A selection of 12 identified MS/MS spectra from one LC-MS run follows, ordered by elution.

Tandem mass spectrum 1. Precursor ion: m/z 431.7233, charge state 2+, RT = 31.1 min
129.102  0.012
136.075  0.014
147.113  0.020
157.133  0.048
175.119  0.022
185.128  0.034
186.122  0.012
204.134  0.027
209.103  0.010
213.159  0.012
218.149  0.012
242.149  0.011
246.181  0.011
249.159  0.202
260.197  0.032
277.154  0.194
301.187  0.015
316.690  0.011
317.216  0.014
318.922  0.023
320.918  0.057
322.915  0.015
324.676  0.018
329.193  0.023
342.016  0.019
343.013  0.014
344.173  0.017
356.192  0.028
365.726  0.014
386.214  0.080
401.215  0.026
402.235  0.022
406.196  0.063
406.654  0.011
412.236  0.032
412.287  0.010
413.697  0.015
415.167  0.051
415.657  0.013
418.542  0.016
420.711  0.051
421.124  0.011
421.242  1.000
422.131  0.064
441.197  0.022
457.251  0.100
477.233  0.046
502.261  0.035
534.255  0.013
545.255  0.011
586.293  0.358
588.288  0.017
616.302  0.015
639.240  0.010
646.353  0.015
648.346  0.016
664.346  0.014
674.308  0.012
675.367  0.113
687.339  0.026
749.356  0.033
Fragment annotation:
- imm. Y, 136.075
- y(1), 175.119
- a(2), 249.159
- b(2), 277.154
- y(3), 329.193
- y(4), 386.214
- b(3), 406.196
- y(5), 457.251
- b(4), 477.233
- b(5), 534.255
- y(6), 586.293
- y(7), 749.356
Candidate: IYEAGGPR
Confidence: high, 99%
Runners-up: nothing close
Theoretical neutral mass: 861.4345 Da
Intensity explained: 35%

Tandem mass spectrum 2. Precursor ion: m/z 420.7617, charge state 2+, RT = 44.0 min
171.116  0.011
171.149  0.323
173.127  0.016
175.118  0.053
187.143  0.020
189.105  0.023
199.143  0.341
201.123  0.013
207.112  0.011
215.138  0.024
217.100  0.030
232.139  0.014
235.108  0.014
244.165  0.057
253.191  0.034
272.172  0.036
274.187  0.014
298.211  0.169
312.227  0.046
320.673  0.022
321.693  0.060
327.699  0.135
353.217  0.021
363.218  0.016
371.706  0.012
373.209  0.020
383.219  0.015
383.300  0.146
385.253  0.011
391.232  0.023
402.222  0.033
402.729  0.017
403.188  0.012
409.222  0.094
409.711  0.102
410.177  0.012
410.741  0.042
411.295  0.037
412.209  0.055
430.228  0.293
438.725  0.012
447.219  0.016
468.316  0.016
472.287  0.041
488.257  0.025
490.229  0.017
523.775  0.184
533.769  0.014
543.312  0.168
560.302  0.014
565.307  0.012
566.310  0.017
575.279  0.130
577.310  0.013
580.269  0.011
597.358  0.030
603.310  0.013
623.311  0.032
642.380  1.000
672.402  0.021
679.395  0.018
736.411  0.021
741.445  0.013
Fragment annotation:
- a(2), 171.149
- b(2), 199.143
- y(2), 244.165
- b(3), 298.211
- int VVL, 312.227
- y(6)²⁺, 321.693
- y(3), 373.209
- a(4), 383.300
- b(4), 411.295
- y(4), 430.228
- b(5), 468.316
- y(5), 543.312
- b(6), 597.358
- y(6), 642.380
- y(7), 741.445
Candidate: VVVLGEPK
Confidence: high, 99%
Runners-up: nothing close
Theoretical neutral mass: 839.5117 Da
Intensity explained: 64%

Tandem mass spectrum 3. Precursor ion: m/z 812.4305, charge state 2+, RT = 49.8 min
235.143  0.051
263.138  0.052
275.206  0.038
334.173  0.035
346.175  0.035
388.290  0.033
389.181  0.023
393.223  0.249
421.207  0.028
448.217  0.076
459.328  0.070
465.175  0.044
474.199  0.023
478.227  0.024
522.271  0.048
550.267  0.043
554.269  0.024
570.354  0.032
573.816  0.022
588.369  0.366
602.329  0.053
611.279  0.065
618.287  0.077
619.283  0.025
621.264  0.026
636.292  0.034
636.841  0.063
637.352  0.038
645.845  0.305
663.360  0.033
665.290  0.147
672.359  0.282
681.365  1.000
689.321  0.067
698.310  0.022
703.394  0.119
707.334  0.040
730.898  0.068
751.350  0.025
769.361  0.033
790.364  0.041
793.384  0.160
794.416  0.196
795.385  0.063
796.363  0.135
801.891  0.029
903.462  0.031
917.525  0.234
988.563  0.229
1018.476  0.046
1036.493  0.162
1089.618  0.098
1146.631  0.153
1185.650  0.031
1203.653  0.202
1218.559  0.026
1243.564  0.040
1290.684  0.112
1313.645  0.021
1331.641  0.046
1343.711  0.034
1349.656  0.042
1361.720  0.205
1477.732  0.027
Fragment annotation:
- a(2), 235.143
- b(2), 263.138
- y(2), 275.206
- b(3), 334.173
- y(3), 388.290
- b(4), 421.207
- y(4), 459.328
- b(5), 478.227
- y(5)-H2O, 570.354
- y(11)²⁺, 573.816
- y(5), 588.369
- y(12)²⁺, 602.329
- b(7)-H2O, 618.287
- b(7), 636.292
- y(13)-H2O²⁺, 636.841
- y(13)²⁺, 645.845
- y(14)-H2O²⁺, 672.359
- y(14)²⁺, 681.365
- b(8)-H2O, 689.321
- y(6), 703.394
- b(8), 707.334
- y(15)²⁺, 730.898
- b(9)-H2O, 790.364
- y(8), 917.525
- y(9), 988.563
- b(11)-H2O, 1018.476
- b(11), 1036.493
- y(10), 1089.618
- y(11), 1146.631
- y(12)-H2O, 1185.650
- y(12), 1203.653
- b(13)-H2O, 1218.559
- y(13), 1290.684
- b(14)-H2O, 1331.641
- y(14)-H2O, 1343.711
- b(14), 1349.656
- y(14), 1361.720
Candidate: YVASGGTATLDEAIKK
Confidence: high, 99%
Runners-up: nothing close
Theoretical neutral mass: 1622.8516 Da
Intensity explained: 73%

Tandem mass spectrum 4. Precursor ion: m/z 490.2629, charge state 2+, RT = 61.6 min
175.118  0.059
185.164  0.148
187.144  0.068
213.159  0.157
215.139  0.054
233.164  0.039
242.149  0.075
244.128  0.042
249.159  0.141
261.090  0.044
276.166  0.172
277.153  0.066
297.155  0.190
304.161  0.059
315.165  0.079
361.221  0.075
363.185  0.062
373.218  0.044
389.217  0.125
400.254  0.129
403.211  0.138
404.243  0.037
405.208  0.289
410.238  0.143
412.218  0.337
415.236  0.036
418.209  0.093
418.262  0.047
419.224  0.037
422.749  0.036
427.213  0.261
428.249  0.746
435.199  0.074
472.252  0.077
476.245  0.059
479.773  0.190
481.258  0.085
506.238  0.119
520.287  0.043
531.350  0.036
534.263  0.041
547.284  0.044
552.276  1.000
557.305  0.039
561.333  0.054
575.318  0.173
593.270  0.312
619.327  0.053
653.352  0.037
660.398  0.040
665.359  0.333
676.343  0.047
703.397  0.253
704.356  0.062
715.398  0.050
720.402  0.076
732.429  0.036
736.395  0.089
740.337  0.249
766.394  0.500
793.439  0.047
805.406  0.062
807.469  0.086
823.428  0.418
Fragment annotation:
- y(1), 175.118
- b(3), 244.128
- y(2), 276.166
- b(4)-H2O, 297.155
- b(4), 315.165
- a(5), 400.254
- y(7)-H2O²⁺, 403.211
- y(3), 405.208
- b(5)-H2O, 410.238
- y(7)²⁺, 412.218
- b(5), 428.249
- parent-H2O²⁺, 481.258
- y(4)-H2O, 534.263
- y(4), 552.276
- b(6)-H2O, 557.305
- b(6), 575.318
- y(5), 665.359
- b(7), 704.356
- y(6), 736.395
- b(8), 805.406
- y(7), 823.428
Candidate: GVSALFETR
Confidence: high, 99%
Runners-up: nothing close
Theoretical neutral mass: 978.5134 Da
Intensity explained: 52%

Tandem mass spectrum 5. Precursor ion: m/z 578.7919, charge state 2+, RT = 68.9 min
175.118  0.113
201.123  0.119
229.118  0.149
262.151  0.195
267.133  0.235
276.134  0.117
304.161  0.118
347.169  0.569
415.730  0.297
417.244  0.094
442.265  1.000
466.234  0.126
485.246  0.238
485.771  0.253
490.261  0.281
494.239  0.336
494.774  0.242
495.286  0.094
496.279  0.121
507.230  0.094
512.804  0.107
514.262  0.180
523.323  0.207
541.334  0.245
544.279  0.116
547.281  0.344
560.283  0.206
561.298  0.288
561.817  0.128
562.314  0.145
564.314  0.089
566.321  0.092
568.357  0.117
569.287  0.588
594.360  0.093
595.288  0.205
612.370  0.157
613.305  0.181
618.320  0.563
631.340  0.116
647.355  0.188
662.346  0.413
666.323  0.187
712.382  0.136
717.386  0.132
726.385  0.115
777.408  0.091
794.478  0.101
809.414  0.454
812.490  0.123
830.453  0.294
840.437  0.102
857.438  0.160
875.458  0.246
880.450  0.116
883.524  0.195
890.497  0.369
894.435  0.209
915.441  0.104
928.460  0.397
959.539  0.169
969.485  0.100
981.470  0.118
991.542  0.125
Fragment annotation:
- y(1), 175.118
- y(2), 262.151
- b(3), 276.134
- b(4), 347.169
- y(4), 490.261
- b(5), 494.239
- y(9)²⁺, 514.262
- y(5), 561.298
- parent-H2O²⁺, 569.287
- b(6), 595.288
- y(6), 662.346
- b(7), 666.323
- y(7), 809.414
- y(8), 880.450
- b(9), 894.435
- b(10), 981.470
Candidate: GAFAFTADLSR with an M+1 precursor
Confidence: fairly high, 90%
Runners-up: nothing close
Theoretical neutral mass: 1154.5720 Da
Intensity explained: 32%

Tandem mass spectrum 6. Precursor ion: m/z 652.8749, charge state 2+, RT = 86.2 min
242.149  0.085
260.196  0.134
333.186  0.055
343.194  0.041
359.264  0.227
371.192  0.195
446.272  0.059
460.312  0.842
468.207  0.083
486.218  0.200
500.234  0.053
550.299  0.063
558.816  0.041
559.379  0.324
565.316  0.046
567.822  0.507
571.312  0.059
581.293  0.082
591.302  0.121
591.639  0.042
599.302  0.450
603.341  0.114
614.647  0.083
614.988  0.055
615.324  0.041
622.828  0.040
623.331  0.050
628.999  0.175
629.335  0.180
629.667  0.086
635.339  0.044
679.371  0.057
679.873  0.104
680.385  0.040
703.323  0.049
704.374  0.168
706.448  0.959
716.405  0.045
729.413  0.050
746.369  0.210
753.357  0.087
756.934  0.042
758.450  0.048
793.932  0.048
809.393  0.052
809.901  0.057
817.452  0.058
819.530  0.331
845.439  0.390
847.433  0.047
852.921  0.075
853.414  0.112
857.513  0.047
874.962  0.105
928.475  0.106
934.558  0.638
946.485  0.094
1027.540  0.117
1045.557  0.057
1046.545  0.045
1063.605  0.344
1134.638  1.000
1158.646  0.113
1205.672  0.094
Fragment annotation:
- b(3), 242.149
- y(2), 260.196
- a(4), 343.194
- y(3), 359.264
- b(4), 371.192
- y(4), 460.312
- b(5)-H2O, 468.207
- b(5), 486.218
- y(10)-H2O²⁺, 558.816
- y(5), 559.379
- y(10)²⁺, 567.822
- b(6)-H2O, 581.293
- b(6), 599.302
- y(11)²⁺, 603.341
- y(6), 706.448
- b(7), 746.369
- y(7), 819.530
- b(8), 845.439
- b(9)-H2O, 928.475
- y(8), 934.558
- b(9), 946.485
- b(10)-H2O, 1027.540
- b(10), 1045.557
- y(9), 1063.605
- y(10), 1134.638
- b(11), 1158.646
- y(11), 1205.672
Candidate: VAAEDIFVTVLK
Confidence: high, 99%
Runners-up: nothing close
Theoretical neutral mass: 1303.7388 Da
Intensity explained: 75%

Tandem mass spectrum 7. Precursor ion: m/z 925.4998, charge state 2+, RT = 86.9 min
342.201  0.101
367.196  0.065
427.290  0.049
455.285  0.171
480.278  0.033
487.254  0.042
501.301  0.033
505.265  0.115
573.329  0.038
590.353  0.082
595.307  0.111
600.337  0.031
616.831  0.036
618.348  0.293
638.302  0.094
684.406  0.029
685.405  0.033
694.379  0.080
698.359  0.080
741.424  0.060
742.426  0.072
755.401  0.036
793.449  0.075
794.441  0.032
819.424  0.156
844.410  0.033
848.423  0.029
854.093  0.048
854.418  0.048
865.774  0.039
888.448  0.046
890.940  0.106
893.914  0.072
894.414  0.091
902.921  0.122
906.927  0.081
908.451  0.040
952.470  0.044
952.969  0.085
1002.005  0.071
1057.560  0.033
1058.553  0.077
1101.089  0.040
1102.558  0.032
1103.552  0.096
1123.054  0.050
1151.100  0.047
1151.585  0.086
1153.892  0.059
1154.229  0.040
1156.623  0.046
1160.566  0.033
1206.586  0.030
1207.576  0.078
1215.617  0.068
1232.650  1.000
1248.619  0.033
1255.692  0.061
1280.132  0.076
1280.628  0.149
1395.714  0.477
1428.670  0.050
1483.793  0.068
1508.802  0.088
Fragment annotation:
- b(3), 342.201
- y(3), 367.196
- a(4), 427.290
- b(4), 455.285
- y(4), 480.278
- a(5), 590.353
- y(5), 595.307
- b(5)-H2O, 600.337
- y(11)²⁺, 616.831
- b(5), 618.348
- y(6), 694.379
- y(12)²⁺, 698.359
- y(7), 793.449
- y(14)²⁺, 819.424
- b(9), 1057.560
- b(10), 1156.623
- y(11)-NH3, 1215.617
- y(11), 1232.650
- b(11), 1255.692
- y(12), 1395.714
- b(13), 1483.793
- y(13), 1508.802
Candidate: VIEIYPNEVVVDIGYK
Confidence: high, 99%
Runners-up: nothing close
Theoretical neutral mass: 1848.9873 Da
Intensity explained: 56%

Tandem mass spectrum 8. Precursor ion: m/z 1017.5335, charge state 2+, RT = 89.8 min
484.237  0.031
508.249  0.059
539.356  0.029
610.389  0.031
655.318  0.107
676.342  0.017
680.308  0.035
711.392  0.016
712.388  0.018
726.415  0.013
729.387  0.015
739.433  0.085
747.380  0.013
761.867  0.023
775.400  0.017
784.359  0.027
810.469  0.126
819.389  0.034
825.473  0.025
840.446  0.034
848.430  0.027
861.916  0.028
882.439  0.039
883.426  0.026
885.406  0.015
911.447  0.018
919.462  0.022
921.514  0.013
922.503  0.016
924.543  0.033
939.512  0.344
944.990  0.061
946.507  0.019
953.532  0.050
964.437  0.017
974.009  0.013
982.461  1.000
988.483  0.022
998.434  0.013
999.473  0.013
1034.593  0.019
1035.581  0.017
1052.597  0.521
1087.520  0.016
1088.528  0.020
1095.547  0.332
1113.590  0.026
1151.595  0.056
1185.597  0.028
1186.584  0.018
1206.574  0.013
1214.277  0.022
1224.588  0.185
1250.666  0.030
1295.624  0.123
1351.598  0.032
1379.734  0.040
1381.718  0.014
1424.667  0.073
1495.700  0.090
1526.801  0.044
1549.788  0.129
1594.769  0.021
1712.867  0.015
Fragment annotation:
- y(4), 508.249
- b(5), 539.356
- b(6), 610.389
- y(5), 655.318
- b(7), 739.433
- y(6), 784.359
- b(8), 810.469
- y(15)²⁺, 861.916
- y(7), 885.406
- y(16)²⁺, 911.447
- b(9), 939.512
- y(8), 982.461
- b(10)-H2O, 1034.593
- b(10), 1052.597
- y(9), 1095.547
- y(10)-H2O, 1206.574
- y(10), 1224.588
- y(11), 1295.624
- b(13), 1379.734
- y(12), 1424.667
- y(13), 1495.700
- b(14), 1526.801
- y(14), 1594.769
- b(16), 1712.867
Candidate: LVVQVAEAELPTEFGEFR
Confidence: fairly high, 90%
Runners-up: nothing close
Theoretical neutral mass: 2033.0470 Da
Intensity explained: 76%

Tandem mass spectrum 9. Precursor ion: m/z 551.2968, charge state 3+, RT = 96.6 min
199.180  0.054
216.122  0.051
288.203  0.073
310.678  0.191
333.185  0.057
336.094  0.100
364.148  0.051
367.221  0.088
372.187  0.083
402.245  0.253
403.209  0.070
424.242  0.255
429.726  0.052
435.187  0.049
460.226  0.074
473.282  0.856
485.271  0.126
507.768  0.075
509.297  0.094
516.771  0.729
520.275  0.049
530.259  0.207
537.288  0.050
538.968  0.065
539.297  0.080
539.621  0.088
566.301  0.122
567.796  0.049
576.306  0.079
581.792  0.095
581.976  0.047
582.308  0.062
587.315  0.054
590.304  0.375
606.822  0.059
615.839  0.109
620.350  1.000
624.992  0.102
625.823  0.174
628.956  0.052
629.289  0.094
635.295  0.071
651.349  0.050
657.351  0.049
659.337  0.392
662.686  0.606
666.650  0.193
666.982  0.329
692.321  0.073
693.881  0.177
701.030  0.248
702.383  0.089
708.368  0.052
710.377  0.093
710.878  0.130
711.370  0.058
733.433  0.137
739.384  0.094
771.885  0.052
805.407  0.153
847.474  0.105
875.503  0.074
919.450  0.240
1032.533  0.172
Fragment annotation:
- y(2), 288.203
- y(5)²⁺, 310.678
- b(3), 364.148
- y(6)²⁺, 367.221
- int SGIN, 372.187
- y(3), 402.245
- y(7)²⁺, 424.242
- b(4), 435.187
- y(4), 473.282
- y(9)²⁺, 509.297
- b(5)-H2O, 530.259
- y(5), 620.350
- b(7), 692.321
- y(13)²⁺, 702.383
- y(6), 733.433
- b(8), 805.407
- y(7), 847.474
- b(9), 919.450
- b(10), 1032.533
Candidate: FTDALSGINLFANIR
Confidence: high, 99%
Runners-up: nothing close
Theoretical neutral mass: 1650.8730 Da
Intensity explained: 42%

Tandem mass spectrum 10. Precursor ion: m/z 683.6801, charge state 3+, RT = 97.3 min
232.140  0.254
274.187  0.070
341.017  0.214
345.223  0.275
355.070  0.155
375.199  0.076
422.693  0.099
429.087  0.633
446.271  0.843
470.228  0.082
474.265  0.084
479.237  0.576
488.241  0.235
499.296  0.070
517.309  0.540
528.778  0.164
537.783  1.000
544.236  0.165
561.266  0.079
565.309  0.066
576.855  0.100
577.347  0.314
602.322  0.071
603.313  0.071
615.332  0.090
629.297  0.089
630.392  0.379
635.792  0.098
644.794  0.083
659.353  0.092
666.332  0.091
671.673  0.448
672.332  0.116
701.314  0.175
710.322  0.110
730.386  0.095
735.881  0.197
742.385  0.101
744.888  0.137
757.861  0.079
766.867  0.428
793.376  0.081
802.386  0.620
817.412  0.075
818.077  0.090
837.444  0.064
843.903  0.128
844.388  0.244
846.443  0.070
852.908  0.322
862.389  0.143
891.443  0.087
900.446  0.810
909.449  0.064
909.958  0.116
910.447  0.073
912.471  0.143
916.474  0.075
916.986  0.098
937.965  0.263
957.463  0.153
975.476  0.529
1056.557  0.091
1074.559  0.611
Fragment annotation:
- y(2), 232.140
- y(3), 345.223
- y(4), 446.271
- y(5)-H2O, 499.296
- y(5), 517.309
- y(10)-H2O²⁺, 528.778
- y(10)²⁺, 537.783
- b(5)-NH3, 544.236
- b(5), 561.266
- int PESMLA, 629.297
- y(6), 630.392
- y(14)-H2O²⁺, 735.881
- y(14)²⁺, 744.888
- b(8)-H2O, 844.388
- b(8), 862.389
- b(9)-H2O, 957.463
- b(9), 975.476
- y(10)-H2O, 1056.557
- y(10), 1074.559
Candidate: QFEGVAETLPESMLATLGR
Confidence: fairly high, 90%
Runners-up: nothing close
Theoretical neutral mass: 2048.0248 Da
Intensity explained: 43%

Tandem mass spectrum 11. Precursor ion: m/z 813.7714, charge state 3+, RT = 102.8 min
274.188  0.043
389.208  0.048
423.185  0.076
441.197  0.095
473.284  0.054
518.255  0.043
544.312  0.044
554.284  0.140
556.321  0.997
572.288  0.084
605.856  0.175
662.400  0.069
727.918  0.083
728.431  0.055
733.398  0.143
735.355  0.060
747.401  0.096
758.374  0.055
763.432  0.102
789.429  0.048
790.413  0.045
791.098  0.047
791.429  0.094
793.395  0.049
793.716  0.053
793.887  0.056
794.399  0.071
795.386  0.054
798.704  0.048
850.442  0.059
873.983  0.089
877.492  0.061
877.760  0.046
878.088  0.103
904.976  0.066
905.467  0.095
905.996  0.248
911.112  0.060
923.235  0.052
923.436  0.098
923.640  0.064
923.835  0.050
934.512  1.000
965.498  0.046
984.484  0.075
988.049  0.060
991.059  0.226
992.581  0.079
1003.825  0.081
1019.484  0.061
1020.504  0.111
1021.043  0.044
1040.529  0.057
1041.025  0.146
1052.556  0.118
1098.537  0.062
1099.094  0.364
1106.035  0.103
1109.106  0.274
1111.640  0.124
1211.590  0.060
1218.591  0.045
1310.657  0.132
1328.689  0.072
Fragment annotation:
- b(4)-H2O, 441.197
- b(5)-H2O, 554.284
- y(10)²⁺, 556.321
- b(5), 572.288
- y(11)²⁺, 605.856
- y(12)²⁺, 662.400
- y(13)²⁺, 727.918
- y(14)²⁺, 763.432
- y(16)²⁺, 877.492
- y(17)²⁺, 905.996
- y(18)²⁺, 934.512
- y(19)²⁺, 991.059
- y(21)²⁺, 1099.094
- y(10), 1111.640
- b(12)-H2O, 1211.590
- b(13)-H2O, 1310.657
- b(13), 1328.689
Candidate: EISELGGDLAMLVPPTVEEALKK
Confidence: fairly high, 90%
Runners-up: nothing close
Theoretical neutral mass: 2438.2978 Da
Intensity explained: 54%

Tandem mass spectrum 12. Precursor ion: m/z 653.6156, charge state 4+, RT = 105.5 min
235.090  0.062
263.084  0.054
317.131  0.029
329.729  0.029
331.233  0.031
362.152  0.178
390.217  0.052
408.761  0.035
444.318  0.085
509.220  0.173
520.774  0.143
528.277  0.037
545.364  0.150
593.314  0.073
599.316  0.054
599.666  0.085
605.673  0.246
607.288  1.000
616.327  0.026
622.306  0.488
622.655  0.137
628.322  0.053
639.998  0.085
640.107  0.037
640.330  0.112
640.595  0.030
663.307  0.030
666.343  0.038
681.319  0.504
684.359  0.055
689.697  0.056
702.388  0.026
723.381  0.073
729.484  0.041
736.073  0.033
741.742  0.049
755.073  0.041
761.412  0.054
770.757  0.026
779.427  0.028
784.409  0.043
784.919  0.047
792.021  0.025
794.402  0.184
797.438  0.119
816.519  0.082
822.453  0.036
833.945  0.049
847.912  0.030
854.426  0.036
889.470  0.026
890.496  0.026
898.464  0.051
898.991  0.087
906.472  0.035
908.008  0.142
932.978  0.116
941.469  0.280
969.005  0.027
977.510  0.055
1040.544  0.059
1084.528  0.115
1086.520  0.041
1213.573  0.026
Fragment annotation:
- y(6)²⁺, 329.729
- y(3), 331.233
- y(8)²⁺, 408.761
- y(4), 444.318
- y(5), 545.364
- y(17)³⁺, 605.673
- b(7)-H2O, 666.343
- b(7), 684.359
- y(7), 729.484
- b(8)-H2O, 779.427
- b(15)²⁺, 784.409
- b(8), 797.438
- y(8), 816.519
- b(16)²⁺, 833.945
- b(17)-H2O²⁺, 889.470
- b(17)²⁺, 898.464
- y(17)-H2O²⁺, 898.991
- y(17)²⁺, 908.008
- b(18)-H2O²⁺, 932.978
- b(19)²⁺, 977.510
Candidate: IGLSPESLPTVSKEEVESAITLLAK
Confidence: fairly high, 90%
Runners-up: nothing close
Theoretical neutral mass: 2610.4368 Da
Intensity explained: 24%

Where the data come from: The sample was digested using trypsin. The fragmentation method was CID, and the measurements were made on LTQ Orbitrap Velos.